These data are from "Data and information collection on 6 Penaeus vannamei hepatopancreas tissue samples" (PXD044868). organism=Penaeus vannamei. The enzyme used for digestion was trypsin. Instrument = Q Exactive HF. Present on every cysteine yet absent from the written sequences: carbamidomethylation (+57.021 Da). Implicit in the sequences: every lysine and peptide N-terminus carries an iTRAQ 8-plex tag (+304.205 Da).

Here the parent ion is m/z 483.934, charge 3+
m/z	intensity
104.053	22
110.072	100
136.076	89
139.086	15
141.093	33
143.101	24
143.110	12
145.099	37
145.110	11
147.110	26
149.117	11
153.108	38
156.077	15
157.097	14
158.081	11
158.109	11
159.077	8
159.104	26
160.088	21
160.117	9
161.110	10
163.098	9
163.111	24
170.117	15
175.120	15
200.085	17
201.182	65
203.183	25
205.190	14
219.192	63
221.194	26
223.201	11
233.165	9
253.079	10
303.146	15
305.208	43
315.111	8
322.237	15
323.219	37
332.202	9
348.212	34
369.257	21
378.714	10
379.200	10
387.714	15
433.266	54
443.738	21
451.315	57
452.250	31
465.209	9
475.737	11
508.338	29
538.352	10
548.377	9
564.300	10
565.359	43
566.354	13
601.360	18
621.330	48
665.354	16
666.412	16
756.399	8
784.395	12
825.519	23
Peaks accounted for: 451.315 (y1); 508.338 (y2); 565.359 (y3); 666.412 (y4); 433.266 (b1); 621.330 (b3); 784.395 (b4); 756.399 (a4); 104.053 (imm. M); 136.076 (imm. Y)
Suggested sequence: QMGYTGGK
Confidence: 99%
Formula: C49[13C]14H104N16[15N]2O18S; Monoisotopic mass: 1448.7907 Da; Bond coverage: 6 of 7; Order not fixed by the main ion series: M2-G3